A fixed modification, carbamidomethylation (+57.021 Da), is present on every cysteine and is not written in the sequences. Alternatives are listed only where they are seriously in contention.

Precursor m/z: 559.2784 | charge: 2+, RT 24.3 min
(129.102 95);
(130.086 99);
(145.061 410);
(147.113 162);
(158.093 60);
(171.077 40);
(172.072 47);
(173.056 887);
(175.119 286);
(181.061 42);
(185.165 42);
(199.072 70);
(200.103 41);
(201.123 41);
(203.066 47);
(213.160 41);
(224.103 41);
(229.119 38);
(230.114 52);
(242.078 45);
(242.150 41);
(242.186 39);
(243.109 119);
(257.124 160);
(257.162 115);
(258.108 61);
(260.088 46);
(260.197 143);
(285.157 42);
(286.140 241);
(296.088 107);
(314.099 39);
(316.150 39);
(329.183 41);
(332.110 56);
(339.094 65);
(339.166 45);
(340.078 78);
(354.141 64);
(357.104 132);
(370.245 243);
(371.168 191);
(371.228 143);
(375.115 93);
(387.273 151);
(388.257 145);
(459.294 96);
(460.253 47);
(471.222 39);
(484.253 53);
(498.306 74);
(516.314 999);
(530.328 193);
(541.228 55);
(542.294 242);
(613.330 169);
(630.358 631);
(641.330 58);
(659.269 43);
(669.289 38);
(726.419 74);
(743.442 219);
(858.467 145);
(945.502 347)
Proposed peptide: (carb)-ESDLNGAQIK - near certain, 99%
Modified residues: carbamylation on the N-terminus
Molecular formula: C45H76N14O19
Precursor mass error: +1.0 ppm
Share of listed intensity explained: 71%
Cleavages seen: 9 of 9
From protein: Lamin-B1 (LMNB1, P20700)
Identified fragments: 516.31 [y5], 173.06 [b1], 630.36 [y6], 145.06 [a1], 945.50 [y9], 370.25 [y3-18], 743.44 [y7], 371.17 [int. NGAQ], 613.33 [y6-17], 147.11 [y1], 257.12 [int. GAQ], 388.26 [y3], 858.47 [y8], 371.23 [y3-17], 260.20 [y2], 357.10 [b3-18], 243.11 [int. NGA], 130.09 [y1-17], 459.29 [y4], 129.10 [y1-18], 375.12 [b3], 726.42 [y7-17], 203.07 [int. SD], 172.07 [int. NG], 260.09 [b2], 242.08 [b2-18], 659.27 [b6], 285.16 [int. LNG], 200.10 [int. AQ], 201.12 [int. DL-28], 242.15 [int. QI], 316.15 [int. SDL], 242.19 [y2-18], 229.12 [int. DL]

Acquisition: This sample is of Homo sapiens origin. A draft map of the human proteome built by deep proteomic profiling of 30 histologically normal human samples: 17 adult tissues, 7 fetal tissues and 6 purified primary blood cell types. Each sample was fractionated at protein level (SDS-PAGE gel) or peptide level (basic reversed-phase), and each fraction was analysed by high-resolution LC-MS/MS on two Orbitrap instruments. Sample conditions: clinical group: histologically normal; time: adult; material: monocytes; extract: basic reversed-phase peptide fractionation; method: basic reversed-phase fractionation, LTQ Orbitrap Elite; fraction: 09. Digestion was done with trypsin. Fragmentation was done with HCD.